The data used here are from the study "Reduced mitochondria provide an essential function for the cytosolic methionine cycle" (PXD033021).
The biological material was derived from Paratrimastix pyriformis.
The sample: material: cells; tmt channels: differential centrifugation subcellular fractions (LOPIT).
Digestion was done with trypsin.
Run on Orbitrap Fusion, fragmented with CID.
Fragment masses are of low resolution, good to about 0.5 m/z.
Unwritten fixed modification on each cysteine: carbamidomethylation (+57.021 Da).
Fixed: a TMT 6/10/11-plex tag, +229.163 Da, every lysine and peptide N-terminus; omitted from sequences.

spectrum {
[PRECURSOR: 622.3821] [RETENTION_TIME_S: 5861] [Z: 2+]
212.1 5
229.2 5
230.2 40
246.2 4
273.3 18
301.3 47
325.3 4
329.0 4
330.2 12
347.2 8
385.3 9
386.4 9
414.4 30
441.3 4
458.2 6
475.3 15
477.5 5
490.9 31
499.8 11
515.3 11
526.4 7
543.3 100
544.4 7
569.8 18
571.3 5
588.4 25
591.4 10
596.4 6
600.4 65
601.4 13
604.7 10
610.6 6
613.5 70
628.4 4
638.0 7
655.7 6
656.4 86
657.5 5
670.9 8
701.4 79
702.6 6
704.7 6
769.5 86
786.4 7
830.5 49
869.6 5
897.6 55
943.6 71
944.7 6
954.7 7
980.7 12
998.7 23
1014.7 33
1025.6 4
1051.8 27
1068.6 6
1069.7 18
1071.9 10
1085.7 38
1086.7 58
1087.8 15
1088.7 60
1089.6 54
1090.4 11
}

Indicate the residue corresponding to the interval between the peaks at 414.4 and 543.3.
The step is 128.9; glutamate (E) has residue mass 129.0 and matches it.

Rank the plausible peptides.
ALEILQTAR
Posterior probability: 99%

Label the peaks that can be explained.
543.3: b3+; 656.4: b4+; 769.5: b5+; 701.4: y6+; 943.6: y8+; 613.5: parent-H2O++; 897.6: b6+; 830.5: y7+; 301.3: b1+; 414.4: b2+; 588.4: y5+; 998.7: b7+; 1069.7: b8+; 273.3: a1+; 475.3: y4+; 330.2: y3-NH3+; 980.7: b7-H2O+; 515.3: a3+; 347.2: y3+; 544.4: b3+ isotope; 526.4: b3-NH3+; 458.2: y4-NH3+; 944.7: y8+ isotope; 702.6: y6+ isotope; 657.5: b4+ isotope; 571.3: y5-NH3+; 869.6: a6+; 628.4: a4+; 246.2: y2+

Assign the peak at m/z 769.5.
m/z 769.5 = b5+; the first 5 residues (ALEIL), charge 1+.

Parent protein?
Nucleolar protein 56 (PAPYR_10545, A0ABQ8UBD6), residues 1056 to 1064.

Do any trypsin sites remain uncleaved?
No site was missed.